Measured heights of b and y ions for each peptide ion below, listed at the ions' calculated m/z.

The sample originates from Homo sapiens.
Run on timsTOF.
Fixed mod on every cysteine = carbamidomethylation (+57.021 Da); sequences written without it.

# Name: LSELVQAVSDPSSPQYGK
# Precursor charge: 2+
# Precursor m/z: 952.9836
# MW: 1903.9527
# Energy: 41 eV
mz|Abund|assignment
367.198|49|y3
443.250|73|b4
495.256|20|y4
542.318|69|b5
592.309|100|y5
670.377|37|b6
679.341|49|y6
741.414|40|b7
840.483|29|b8
863.426|37|y8
927.515|23|b9
978.453|12|y9
1042.542|20|b10
1065.485|31|y10
1164.553|17|y11
1235.590|43|y12
1363.649|20|y13
1462.717|44|y14
END

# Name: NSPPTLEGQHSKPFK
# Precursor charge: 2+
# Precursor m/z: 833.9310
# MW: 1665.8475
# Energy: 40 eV
mz|Abund|assignment
299.135|100|b3
391.234|83|y3
519.329|83|y4
743.420|89|y6
928.500|45|y8
1061.501|52|b10
1170.627|53|y10
END

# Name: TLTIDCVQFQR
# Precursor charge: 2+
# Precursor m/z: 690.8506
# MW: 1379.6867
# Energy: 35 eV
mz|Abund|assignment
215.139|15|b2
303.178|24|y2
316.187|43|b3
429.271|16|b4
450.246|25|y3
578.305|51|y4
677.373|19|y5
837.404|24|y6
952.431|100|y7
1065.515|30|y8
1078.524|8|b9
1166.562|34|y9
1279.646|14|y10
END

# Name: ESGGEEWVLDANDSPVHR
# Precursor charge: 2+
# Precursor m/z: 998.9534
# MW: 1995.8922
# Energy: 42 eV
mz|Abund|assignment
312.178|46|y2
460.167|44|b5
508.299|37|y4
589.210|100|b6
595.331|61|y5
710.358|58|y6
775.289|60|b7
824.401|28|y7
874.358|63|b8
895.438|27|y8
987.442|38|b9
1010.465|49|y9
1123.549|52|y10
1173.506|35|b11
1222.617|33|y11
1287.549|24|b12
1537.739|51|y13
END

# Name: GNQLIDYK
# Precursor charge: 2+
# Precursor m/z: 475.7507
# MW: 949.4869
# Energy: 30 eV
mz|Abund|assignment
300.130|7|b3
310.176|69|y2
413.214|13|b4
425.203|65|y3
526.298|9|b5
538.287|100|y4
651.371|76|y5
779.430|18|y6
END

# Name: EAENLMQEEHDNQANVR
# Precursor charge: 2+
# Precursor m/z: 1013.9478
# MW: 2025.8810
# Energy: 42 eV
mz|Abund|assignment
557.257|56|b5
587.326|100|y5
701.369|64|y6
816.396|28|y7
1074.441|61|b9
1082.497|36|y9
1339.599|75|y11
1568.628|54|b13
END

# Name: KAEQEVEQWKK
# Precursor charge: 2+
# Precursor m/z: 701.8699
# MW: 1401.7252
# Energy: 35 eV
mz|Abund|assignment
329.182|100|b3
457.241|65|b4
461.287|79|y3
586.283|88|b5
589.346|49|y4
685.352|36|b6
718.388|97|y5
814.394|49|b7
817.457|39|y6
942.453|39|b8
946.499|50|y7
1074.558|36|y8
1128.532|40|b9
1203.600|91|y9
1256.627|56|b10
1274.638|72|y10
END

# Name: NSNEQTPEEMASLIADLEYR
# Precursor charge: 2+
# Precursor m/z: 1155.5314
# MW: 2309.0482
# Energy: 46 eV
mz|Abund|assignment
338.182|85|y2
467.225|100|y3
573.226|62|b5
674.274|49|b6
695.336|60|y5
766.373|82|y6
879.457|71|y7
992.541|42|y8
1029.412|48|b9
1079.573|77|y9
1150.610|43|y10
1281.651|52|y11
1636.789|32|y14
END